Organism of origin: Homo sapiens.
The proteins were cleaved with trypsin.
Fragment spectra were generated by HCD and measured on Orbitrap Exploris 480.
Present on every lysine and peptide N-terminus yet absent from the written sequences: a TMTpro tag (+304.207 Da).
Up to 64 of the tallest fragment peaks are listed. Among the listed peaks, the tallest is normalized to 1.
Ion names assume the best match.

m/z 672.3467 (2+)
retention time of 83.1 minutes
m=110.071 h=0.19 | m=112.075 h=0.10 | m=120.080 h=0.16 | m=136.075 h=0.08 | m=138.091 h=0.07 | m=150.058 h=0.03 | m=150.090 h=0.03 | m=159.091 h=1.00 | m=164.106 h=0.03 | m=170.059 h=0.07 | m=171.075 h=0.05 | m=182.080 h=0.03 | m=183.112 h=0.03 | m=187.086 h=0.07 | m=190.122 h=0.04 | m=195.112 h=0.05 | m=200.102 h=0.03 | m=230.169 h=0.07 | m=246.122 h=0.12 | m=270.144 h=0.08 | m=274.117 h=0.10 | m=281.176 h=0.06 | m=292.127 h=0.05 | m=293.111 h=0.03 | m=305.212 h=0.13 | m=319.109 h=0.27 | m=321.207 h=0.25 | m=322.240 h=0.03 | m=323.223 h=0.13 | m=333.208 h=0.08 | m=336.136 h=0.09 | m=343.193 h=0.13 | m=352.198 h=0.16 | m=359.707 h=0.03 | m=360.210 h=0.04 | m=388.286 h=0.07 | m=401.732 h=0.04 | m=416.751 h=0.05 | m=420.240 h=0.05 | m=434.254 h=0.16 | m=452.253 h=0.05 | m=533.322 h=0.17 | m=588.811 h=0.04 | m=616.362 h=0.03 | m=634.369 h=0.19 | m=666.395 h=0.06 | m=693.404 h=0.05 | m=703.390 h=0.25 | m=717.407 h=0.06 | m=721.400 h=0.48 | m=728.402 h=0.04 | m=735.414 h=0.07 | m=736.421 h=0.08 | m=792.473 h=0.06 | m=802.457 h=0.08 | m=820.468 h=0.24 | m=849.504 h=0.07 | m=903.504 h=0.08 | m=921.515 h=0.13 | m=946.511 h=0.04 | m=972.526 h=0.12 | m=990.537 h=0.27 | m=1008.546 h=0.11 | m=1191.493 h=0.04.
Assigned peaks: 159.091 -> immonium W | 721.400 -> b4+ | 990.537 -> b7-H2O+ | 703.390 -> b4-H2O+ | 820.468 -> b5+ | 634.369 -> b3+ | 533.322 -> b2+ | 434.254 -> b1+ | 921.515 -> b6+ | 305.212 -> whole tag | 246.122 -> internal SW-CO | 1008.546 -> b7+ | 274.117 -> internal SW | 336.136 -> y2+ | 903.504 -> b6-H2O+ | 802.457 -> b5-H2O+ | 792.473 -> a5+ | 693.404 -> a4+ | 150.058 -> y1+ | 616.362 -> b3-H2O+
Sequences that fit:
- EVTSVTSWM [99%]
Modified residues: only the fixed ones | Elemental formula: C53[13C]7H95N11[15N]2O19S | Theoretical neutral mass: 1342.6763 Da | Precursor error: +1.9 ppm | Explained intensity: 53% | From protein: Sorting nexin-14 (SNX14, Q9Y5W7) | Position in protein: 938-946 | Taxon: Homo sapiens